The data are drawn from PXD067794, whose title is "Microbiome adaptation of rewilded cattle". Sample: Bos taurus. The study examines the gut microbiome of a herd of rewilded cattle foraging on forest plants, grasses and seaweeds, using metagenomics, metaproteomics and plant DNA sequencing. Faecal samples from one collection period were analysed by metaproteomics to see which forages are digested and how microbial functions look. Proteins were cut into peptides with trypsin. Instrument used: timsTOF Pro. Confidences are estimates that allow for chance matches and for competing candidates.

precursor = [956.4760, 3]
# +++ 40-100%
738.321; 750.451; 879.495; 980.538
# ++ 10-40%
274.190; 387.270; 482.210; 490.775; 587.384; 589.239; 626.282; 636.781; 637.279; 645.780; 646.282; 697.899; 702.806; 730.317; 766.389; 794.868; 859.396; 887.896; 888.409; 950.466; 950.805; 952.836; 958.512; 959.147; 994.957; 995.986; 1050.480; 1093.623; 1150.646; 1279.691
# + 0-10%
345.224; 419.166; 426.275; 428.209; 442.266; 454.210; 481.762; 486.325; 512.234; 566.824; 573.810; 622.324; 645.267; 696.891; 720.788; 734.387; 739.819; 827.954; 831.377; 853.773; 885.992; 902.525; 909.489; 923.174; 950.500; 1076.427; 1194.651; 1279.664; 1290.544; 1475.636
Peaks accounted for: 274.19: y2, 387.27: y3, 587.38: y5, 750.45: y6, 879.50: y7, 980.54: y8, 490.78: y8++, 1093.62: y9, 1150.65: y10, 1279.69: y11, 696.89: y12++, 482.21: b5, 645.27: b6, 1076.43: b10, 1290.54: b12, 1475.64: b14, 481.76: y8-H2O++, 566.82: y10-H2O++, 454.21: a5, 950.47: p-H2O+++, 950.81: p-NH3+++
Matches:
1. YGGGFYSTQDTINAIEGLTEYSLLVR | 0.99
Mods: none | Molecular formula: C129H195N31O43 | Precursor mass error: +1.3 ppm | Intensity explained: 44% | Backbone bonds with an ion: 14 of 25 | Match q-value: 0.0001 | From protein: Complement component 5 (C5, A0A0F6QMJ3) | Protein's organism: Bos taurus | Order taken from the database: Y1-F5, S7-D10, T11-I12, N13-A14, S22-L23, V25-R26